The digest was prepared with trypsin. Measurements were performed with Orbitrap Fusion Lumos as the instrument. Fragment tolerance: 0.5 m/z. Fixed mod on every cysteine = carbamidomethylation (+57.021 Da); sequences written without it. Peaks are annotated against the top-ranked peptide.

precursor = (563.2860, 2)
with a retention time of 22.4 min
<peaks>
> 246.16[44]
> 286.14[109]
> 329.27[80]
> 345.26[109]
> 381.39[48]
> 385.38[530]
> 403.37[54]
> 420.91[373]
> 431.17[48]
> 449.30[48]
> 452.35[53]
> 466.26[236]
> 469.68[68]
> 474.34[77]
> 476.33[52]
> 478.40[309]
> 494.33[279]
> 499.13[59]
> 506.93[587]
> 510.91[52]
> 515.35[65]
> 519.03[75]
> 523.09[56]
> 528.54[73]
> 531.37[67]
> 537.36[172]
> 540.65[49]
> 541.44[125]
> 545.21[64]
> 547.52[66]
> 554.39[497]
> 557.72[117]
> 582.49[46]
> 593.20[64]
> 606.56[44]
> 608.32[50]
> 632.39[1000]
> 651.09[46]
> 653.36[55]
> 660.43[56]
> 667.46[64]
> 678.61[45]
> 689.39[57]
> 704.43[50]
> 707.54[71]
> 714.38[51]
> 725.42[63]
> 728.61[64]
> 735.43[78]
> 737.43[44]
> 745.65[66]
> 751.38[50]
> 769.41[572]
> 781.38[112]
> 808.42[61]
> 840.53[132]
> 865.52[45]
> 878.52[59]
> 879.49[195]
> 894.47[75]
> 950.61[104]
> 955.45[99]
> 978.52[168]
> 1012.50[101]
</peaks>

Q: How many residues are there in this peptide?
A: 11 amino acid residues.

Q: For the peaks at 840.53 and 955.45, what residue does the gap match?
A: The match is aspartate (D): gap 114.92, residue mass 115.03.

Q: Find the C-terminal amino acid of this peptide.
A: Arginine, symbol R.

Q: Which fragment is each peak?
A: 286.14 = b3 | 329.27 = a4 | 345.26 = y3 | 385.38 = y7^2+ | 420.91 = y8^2+ | 466.26 = a5 | 474.34 = y4 | 478.40 = y9^2+ | 494.33 = b5 | 506.93 = y10^2+ | 537.36 = a6 | 554.39 = parent-H2O^2+ | 632.39 = y6 | 751.38 = y7-H2O | 769.41 = y7 | 781.38 = b8 | 840.53 = y8 | 894.47 = b9 | 955.45 = y9 | 1012.50 = y10

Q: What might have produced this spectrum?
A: LGDAHASELGR
Reliability: near certain, 99%